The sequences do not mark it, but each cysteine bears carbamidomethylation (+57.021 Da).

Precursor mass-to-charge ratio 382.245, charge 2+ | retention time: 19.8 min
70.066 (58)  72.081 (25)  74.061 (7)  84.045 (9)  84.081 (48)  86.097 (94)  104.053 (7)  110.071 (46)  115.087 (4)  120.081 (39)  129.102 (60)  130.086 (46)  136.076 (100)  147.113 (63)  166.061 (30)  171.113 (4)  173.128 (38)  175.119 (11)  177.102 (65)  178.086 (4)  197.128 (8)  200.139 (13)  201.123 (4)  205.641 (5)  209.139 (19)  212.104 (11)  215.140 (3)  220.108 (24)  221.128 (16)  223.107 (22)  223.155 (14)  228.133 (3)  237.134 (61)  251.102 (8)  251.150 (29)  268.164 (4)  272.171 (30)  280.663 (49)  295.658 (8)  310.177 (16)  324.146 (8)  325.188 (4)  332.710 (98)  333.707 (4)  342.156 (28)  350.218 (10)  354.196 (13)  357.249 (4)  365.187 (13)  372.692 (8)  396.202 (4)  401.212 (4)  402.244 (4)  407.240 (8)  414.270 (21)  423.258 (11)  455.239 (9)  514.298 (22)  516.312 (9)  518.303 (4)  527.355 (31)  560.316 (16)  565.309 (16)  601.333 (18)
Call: VHLGPLK [98%]
Monoisotopic mass: 762.4752 Da
Source protein: AAA+ ATPase domain-containing protein (PSYICH_LOCUS7359, A0A9P0CQK3)
Neutral mass: 762.475 Da
Annotated peaks: 147.113 y1, 357.249 y3, 414.270 y4, 527.355 y5, 332.710 y6^2, 237.134 b2, 350.218 b3, 407.240 b4, 129.102 y1-H2O, 130.086 y1-NH3, 209.139 a2, 268.164 internal-LGP, 70.066 immonium P, 72.081 immonium V, 84.081 immonium K-NH3, 86.097 immonium L/I, 110.071 immonium H

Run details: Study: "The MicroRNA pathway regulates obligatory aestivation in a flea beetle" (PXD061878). The sample derives from Psylliodes chrysocephalus. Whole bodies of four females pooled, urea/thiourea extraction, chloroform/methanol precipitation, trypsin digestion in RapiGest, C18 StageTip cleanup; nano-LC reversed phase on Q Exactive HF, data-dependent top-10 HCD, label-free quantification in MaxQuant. Conditions of this sample: material: whole body, adult females (pool of 4). Proteins were proteolysed with trypsin. Peptide fragmentation: HCD.